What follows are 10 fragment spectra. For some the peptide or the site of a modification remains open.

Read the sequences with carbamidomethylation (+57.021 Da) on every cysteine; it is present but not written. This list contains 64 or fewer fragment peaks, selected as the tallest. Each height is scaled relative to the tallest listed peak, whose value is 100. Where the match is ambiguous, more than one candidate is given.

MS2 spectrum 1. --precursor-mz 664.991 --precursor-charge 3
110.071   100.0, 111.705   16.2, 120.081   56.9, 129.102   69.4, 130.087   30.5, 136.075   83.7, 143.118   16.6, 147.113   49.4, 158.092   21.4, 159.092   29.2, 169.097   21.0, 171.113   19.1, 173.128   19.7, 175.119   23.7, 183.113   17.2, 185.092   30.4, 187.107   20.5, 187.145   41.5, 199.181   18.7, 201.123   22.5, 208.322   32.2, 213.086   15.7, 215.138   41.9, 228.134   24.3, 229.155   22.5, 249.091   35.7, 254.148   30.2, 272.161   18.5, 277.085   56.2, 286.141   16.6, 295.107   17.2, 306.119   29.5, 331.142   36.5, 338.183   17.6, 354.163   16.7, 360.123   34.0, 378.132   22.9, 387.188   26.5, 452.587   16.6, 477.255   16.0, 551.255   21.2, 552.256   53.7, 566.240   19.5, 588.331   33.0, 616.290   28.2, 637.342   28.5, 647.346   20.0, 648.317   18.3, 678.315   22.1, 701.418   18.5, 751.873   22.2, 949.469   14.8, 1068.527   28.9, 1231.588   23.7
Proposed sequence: M[Oxidation]ETLASLYN[Deamidated]DHLAELQK - high
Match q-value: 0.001
Precursor neutral mass: 1991.951 Da
Interpreted peaks: [(147.113, "y1"), (588.331, "y5"), (701.418, "y6"), (477.255, "y8++"), (1068.527, "y9"), (1231.588, "y10"), (616.290, "y10++"), (751.873, "y13++"), (277.085, "b2"), (378.132, "b3"), (129.102, "y1-H2O"), (130.087, "y1-NH3"), (213.086, "b2-CH4SO"), (360.123, "b3-H2O"), (249.091, "a2"), (254.148, "internal LAS-H2O"), (272.161, "internal LAS"), (110.071, "immonium H"), (136.075, "immonium Y")]

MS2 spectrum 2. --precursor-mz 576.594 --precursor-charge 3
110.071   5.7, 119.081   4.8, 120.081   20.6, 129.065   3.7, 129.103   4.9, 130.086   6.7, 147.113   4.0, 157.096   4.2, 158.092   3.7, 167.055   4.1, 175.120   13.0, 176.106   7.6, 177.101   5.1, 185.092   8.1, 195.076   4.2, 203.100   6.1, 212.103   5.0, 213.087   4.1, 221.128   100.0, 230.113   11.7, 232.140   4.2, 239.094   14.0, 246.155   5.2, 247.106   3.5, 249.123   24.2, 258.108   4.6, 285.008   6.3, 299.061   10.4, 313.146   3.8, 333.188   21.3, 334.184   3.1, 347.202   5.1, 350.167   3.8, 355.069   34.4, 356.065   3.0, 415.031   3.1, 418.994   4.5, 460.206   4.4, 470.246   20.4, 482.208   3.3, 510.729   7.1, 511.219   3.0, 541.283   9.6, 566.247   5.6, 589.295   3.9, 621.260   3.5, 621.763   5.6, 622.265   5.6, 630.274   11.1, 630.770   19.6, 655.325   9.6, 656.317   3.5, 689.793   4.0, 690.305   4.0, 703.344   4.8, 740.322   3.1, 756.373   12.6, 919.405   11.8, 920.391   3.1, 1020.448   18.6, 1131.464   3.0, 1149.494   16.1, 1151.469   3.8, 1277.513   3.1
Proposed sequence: TFTTQETM[Dioxidation]TNAHSAR - fairly high
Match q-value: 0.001
Precursor neutral mass: 1726.760 Da
Interpreted peaks: [(175.120, "y1"), (246.155, "y2"), (333.188, "y3"), (470.246, "y4"), (541.283, "y5"), (655.325, "y6"), (756.373, "y7"), (919.405, "y8"), (460.206, "y8++"), (1020.448, "y9"), (510.729, "y9++"), (1149.494, "y10"), (740.322, "y13++"), (249.123, "b2"), (350.167, "b3"), (158.092, "y1-NH3"), (566.247, "y10-H2O++"), (630.274, "y11-H2O++"), (630.770, "y11-NH3++"), (690.305, "b6-H2O"), (221.128, "a2"), (185.092, "internal TT-H2O"), (203.100, "internal TT"), (212.103, "internal TQ-H2O"), (230.113, "internal TQ"), (258.108, "internal QE"), (110.071, "immonium H"), (120.081, "immonium F")]

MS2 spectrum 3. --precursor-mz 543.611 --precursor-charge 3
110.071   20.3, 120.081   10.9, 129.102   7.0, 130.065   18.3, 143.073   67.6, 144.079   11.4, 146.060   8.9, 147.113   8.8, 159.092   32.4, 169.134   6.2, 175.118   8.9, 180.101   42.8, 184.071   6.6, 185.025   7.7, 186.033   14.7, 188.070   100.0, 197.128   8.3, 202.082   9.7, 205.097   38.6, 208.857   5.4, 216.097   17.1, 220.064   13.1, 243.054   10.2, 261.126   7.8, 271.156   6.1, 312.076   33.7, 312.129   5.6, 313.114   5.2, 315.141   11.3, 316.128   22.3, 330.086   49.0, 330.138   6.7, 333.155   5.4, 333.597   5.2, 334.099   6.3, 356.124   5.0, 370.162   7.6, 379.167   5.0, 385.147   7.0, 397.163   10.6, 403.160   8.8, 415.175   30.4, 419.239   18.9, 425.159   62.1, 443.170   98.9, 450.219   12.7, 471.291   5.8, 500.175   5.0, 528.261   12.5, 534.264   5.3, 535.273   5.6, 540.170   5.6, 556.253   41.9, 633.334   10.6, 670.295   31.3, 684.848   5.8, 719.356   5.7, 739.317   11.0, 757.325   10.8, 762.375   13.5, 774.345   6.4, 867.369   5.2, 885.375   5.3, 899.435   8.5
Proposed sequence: LM[Oxidation]LAN[Deamidated]GLHEVDFPR - fairly high
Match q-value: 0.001
Precursor neutral mass: 1627.811 Da
Interpreted peaks: [(175.118, "y1"), (419.239, "y3"), (534.264, "y4"), (633.334, "y5"), (762.375, "y6"), (899.435, "y7"), (450.219, "y7++"), (535.273, "y9++"), (684.848, "y12++"), (261.126, "b2"), (197.128, "b2-CH4SO"), (110.071, "immonium H"), (120.081, "immonium F")]

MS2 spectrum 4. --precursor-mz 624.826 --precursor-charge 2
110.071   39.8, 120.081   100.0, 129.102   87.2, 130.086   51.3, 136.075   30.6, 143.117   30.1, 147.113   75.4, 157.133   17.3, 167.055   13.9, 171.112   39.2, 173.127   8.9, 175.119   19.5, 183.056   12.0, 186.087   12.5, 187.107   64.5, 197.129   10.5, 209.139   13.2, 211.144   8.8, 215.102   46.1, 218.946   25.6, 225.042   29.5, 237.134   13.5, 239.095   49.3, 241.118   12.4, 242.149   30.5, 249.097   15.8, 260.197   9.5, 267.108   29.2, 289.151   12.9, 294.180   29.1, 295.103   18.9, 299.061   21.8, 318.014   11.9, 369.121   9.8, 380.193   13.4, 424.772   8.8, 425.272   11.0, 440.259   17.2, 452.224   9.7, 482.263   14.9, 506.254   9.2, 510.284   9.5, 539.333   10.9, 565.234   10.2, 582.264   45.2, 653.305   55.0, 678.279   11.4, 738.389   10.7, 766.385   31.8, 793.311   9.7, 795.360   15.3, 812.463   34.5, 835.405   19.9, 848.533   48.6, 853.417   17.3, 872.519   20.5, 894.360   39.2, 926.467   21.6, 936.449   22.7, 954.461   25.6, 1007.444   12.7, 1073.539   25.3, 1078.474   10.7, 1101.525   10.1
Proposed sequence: RFYDAISTFK with an M+1 precursor - high
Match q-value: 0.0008
Precursor neutral mass: 1247.637 Da (M+1 peak)
Interpreted peaks: [(147.113, "y1"), (294.180, "y2"), (482.263, "y4"), (582.264, "b4"), (653.305, "b5"), (766.385, "b6"), (853.417, "b7"), (954.461, "b8"), (1101.525, "b9"), (129.102, "y1-H2O"), (130.086, "y1-NH3"), (926.467, "y8-H2O"), (1073.539, "y9-H2O"), (565.234, "b4-NH3"), (835.405, "b7-H2O"), (936.449, "b8-H2O"), (738.389, "a6"), (120.081, "immonium F"), (136.075, "immonium Y")]

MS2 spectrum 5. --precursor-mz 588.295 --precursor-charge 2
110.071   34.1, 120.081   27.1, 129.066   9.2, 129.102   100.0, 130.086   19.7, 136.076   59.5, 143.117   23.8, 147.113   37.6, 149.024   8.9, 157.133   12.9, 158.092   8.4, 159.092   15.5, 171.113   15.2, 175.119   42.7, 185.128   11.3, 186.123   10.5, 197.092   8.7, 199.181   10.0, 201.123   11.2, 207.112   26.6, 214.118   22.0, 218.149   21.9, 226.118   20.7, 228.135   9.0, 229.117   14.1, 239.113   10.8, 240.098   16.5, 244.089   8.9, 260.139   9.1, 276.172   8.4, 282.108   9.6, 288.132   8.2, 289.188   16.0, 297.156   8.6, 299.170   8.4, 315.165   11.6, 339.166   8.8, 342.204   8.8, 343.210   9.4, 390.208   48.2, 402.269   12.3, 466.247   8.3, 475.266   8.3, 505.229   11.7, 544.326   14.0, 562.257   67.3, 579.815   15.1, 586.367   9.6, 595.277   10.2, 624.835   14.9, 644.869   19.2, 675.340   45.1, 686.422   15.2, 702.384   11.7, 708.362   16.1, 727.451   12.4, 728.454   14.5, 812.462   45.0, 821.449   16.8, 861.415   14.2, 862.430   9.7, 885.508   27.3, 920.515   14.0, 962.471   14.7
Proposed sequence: VNTWLGN[Deamidated]SAGR - high
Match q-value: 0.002
Precursor neutral mass: 1174.575 Da
Interpreted peaks: [(175.119, "y1"), (390.208, "y4"), (562.257, "y6"), (675.340, "y7"), (861.415, "y8"), (962.471, "y9"), (214.118, "b2"), (315.165, "b3"), (158.092, "y1-NH3"), (197.092, "b2-NH3"), (297.156, "b3-H2O"), (186.123, "a2"), (159.092, "immonium W")]

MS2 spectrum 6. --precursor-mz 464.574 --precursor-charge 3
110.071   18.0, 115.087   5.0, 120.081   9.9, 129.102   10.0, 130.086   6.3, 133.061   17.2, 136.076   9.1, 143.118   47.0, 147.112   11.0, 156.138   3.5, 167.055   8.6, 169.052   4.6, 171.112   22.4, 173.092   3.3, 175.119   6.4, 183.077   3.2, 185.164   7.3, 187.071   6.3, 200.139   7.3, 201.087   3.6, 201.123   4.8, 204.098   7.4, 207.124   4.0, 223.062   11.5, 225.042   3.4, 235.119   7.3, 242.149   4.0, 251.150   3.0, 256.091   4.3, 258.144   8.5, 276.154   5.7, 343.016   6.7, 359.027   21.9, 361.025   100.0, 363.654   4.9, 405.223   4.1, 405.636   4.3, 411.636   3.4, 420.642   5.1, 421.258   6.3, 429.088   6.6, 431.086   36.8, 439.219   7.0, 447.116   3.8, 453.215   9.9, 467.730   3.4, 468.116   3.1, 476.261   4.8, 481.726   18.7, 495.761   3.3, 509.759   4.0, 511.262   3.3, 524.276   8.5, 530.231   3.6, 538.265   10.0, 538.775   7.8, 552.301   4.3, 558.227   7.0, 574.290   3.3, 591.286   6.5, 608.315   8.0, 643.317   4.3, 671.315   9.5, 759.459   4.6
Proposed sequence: LGSEFHIPHGLAN - high
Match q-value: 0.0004
Precursor neutral mass: 1390.700 Da
Interpreted peaks: [(133.061, "y1"), (204.098, "y2"), (511.262, "y5"), (608.315, "y6"), (171.112, "b2"), (258.144, "b3"), (671.315, "b6"), (509.759, "b9++"), (538.265, "b10++"), (187.071, "y2-NH3"), (591.286, "y6-NH3"), (143.118, "a2"), (643.317, "a6"), (242.149, "internal GLA"), (405.223, "internal IPHG"), (476.261, "internal PHGLA"), (110.071, "immonium H"), (120.081, "immonium F")]

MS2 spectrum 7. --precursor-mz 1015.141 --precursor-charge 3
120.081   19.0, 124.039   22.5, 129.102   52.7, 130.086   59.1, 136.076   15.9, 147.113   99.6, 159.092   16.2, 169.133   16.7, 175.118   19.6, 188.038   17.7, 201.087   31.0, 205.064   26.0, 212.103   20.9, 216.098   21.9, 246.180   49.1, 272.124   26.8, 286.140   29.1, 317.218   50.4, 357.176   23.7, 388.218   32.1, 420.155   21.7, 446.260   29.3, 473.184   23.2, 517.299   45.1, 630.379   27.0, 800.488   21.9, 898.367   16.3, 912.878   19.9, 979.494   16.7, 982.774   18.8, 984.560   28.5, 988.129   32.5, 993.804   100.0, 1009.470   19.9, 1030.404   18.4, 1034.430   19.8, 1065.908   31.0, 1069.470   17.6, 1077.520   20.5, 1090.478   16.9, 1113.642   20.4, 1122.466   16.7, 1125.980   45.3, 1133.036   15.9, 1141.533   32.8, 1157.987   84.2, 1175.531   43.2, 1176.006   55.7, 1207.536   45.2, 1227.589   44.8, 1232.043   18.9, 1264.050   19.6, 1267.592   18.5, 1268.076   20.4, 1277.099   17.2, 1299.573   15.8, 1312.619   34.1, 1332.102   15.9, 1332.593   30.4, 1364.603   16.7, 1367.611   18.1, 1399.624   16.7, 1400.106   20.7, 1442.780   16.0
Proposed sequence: GM[Oxidation]NTAVGDEGGYAPNLGSNAEALAVIAEAVK and a calcium ion in place of two protons (+37.947 Da), position not fixed by the fragments - low
Precursor neutral mass: 3042.401 Da
Interpreted peaks: [(147.113, "y1"), (246.180, "y2"), (317.218, "y3"), (446.260, "y4"), (517.299, "y5"), (630.379, "y6"), (800.488, "y8"), (1113.642, "y11"), (1442.780, "y15"), (1141.533, "y23++"), (1227.589, "y25++"), (1277.099, "y26++"), (1312.619, "y27++"), (205.064, "b2"), (420.155, "b4"), (129.102, "y1-H2O"), (130.086, "y1-NH3"), (1133.036, "y23-NH3++"), (473.184, "b5-H2O"), (993.804, "precursor-CH4SO+++"), (1009.470, "precursor-NH3+++"), (272.124, "internal VGD"), (136.076, "immonium Y")]

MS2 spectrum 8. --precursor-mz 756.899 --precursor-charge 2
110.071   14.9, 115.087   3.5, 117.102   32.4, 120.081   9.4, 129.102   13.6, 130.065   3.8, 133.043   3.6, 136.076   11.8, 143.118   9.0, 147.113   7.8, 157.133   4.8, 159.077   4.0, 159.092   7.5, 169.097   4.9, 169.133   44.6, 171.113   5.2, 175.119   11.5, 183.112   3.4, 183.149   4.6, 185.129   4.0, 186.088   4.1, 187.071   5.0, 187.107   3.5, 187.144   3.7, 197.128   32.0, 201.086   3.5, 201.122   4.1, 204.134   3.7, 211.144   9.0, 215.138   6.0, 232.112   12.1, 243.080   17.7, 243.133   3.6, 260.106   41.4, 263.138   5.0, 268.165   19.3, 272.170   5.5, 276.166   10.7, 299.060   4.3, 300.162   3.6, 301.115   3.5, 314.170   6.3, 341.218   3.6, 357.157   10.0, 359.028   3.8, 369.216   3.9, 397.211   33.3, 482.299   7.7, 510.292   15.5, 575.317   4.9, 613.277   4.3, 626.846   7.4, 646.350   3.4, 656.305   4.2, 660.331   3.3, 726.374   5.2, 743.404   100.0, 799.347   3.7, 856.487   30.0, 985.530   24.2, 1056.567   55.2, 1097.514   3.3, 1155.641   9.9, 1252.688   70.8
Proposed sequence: VCPVAELPAGIETR with an M+1 precursor - high
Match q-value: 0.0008
Precursor neutral mass: 1511.783 Da (M+1 peak)
Interpreted peaks: [(175.119, "y1"), (276.166, "y2"), (575.317, "y5"), (646.350, "y6"), (743.404, "y7"), (856.487, "y8"), (985.530, "y9"), (1056.567, "y10"), (1155.641, "y11"), (1252.688, "y12"), (626.846, "y12++"), (260.106, "b2"), (357.157, "b3"), (656.305, "b6"), (726.374, "y7-NH3"), (232.112, "a2"), (143.118, "internal VA-CO"), (169.097, "internal PA"), (169.133, "internal PV-CO"), (171.113, "internal VA"), (183.149, "internal LP-CO"), (197.128, "internal PV"), (201.086, "internal AE"), (211.144, "internal LP"), (215.138, "internal EL-CO"), (243.133, "internal EL"), (268.165, "internal PVA"), (314.170, "internal AEL"), (397.211, "internal PVAE"), (510.292, "internal PVAEL"), (133.043, "immonium C(cam)")]

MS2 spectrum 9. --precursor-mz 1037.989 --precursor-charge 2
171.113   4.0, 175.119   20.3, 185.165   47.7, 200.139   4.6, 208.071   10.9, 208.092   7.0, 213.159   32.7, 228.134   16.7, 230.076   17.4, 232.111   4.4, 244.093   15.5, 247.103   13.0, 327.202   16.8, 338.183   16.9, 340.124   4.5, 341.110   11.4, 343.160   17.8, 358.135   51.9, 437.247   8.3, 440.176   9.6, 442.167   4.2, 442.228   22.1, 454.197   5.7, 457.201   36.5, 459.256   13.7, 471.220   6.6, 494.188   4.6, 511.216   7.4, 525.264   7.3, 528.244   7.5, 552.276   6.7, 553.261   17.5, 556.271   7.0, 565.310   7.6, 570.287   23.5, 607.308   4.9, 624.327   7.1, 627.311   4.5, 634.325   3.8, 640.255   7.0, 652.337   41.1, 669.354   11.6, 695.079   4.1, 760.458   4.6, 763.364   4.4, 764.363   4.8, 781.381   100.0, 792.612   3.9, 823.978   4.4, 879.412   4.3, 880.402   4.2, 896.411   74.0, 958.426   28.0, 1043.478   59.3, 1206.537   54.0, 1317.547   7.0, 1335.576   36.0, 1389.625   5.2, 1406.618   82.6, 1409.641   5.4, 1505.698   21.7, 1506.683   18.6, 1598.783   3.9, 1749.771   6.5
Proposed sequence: VINDQVAEYFN[Deamidated]ESQVYR - high
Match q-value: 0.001
Precursor neutral mass: 2073.963 Da
Interpreted peaks: [(175.119, "y1"), (338.183, "y2"), (437.247, "y3"), (565.310, "y4"), (652.337, "y5"), (781.381, "y6"), (896.411, "y7"), (1043.478, "y8"), (1206.537, "y9"), (1335.576, "y10"), (1406.618, "y11"), (1505.698, "y12"), (213.159, "b2"), (327.202, "b3"), (442.228, "b4"), (570.287, "b5"), (669.354, "b6"), (634.325, "y5-H2O"), (763.364, "y6-H2O"), (764.363, "y6-NH3"), (552.276, "b5-H2O"), (553.261, "b5-NH3"), (185.165, "a2"), (171.113, "internal VA"), (200.139, "internal IN-CO"), (228.134, "internal IN"), (230.076, "internal ND"), (244.093, "internal DQ"), (343.160, "internal IND"), (358.135, "internal NDQ"), (457.201, "internal NDQV"), (471.220, "internal INDQ"), (511.216, "internal AEYF")]

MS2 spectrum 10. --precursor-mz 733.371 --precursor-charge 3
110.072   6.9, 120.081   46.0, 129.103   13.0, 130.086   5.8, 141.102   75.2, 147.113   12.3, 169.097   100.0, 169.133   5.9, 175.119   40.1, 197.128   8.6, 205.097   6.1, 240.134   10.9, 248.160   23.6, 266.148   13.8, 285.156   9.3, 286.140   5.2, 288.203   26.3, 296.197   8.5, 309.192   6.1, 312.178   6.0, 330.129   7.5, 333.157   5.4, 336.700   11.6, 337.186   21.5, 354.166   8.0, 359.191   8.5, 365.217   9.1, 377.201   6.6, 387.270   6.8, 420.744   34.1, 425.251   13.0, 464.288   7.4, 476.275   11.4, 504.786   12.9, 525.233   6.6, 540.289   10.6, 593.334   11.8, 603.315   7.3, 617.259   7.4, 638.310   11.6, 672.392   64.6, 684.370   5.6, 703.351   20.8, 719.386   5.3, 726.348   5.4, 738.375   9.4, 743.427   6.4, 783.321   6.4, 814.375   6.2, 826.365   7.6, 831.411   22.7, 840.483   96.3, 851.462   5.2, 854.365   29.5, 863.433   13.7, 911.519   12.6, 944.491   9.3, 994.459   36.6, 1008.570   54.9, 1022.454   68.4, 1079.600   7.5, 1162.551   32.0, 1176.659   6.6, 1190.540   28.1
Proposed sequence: FGQDDVVAPAPAPAPAPVVETK plus a sodium ion in place of a proton (+21.982 Da), site not determined - fairly high
Precursor neutral mass: 2197.091 Da
Interpreted peaks: [(147.113, "y1"), (248.160, "y2"), (377.201, "y3"), (476.275, "y4"), (672.392, "y6"), (336.700, "y6++"), (743.427, "y7"), (840.483, "y8"), (420.744, "y8++"), (911.519, "y9"), (1008.570, "y10"), (504.786, "y10++"), (1079.600, "y11"), (1176.659, "y12"), (205.097, "b2"), (333.157, "b3"), (783.321, "b7"), (854.365, "b8"), (1022.454, "b10"), (1190.540, "b12"), (129.103, "y1-H2O"), (130.086, "y1-NH3"), (359.191, "y3-H2O"), (826.365, "a8"), (994.459, "a10"), (1162.551, "a12"), (141.102, "internal AP-CO"), (169.097, "internal AP"), (169.133, "internal PV-CO"), (197.128, "internal PV"), (240.134, "internal APA"), (266.148, "internal PAP"), (296.197, "internal PVV"), (337.186, "internal APAP"), (365.217, "internal PAPV"), (464.288, "internal PAPVV"), (120.081, "immonium F")]

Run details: For digestion, trypsin was used. Acquisition details: instrument Q Exactive, fragmentation HCD.